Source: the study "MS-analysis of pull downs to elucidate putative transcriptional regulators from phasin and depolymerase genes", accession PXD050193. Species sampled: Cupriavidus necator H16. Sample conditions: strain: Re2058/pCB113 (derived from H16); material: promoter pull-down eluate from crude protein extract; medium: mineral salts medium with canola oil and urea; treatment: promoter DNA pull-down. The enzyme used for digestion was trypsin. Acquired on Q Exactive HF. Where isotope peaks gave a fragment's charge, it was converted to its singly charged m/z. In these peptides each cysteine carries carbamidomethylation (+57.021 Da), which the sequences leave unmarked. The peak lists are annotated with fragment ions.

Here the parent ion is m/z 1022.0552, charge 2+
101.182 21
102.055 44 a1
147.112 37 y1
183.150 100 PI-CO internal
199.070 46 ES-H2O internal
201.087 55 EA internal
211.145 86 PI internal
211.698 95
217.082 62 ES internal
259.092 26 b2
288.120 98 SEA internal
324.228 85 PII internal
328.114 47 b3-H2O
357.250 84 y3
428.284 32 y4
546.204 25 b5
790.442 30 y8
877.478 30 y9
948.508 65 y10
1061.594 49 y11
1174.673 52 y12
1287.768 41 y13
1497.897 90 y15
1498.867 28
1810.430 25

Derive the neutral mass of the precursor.
(m/z − 1.00728) × 2 = 2042.096 Da.

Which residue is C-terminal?
K, that is, lysine.

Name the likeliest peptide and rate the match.
EESEAPIILLASGTGFAPIK (confidence 0.99)

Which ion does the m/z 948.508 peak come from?
The ion y10 gives the peak at m/z 948.508; it corresponds to the last 10 residues (ASGTGFAPIK), charge 1+.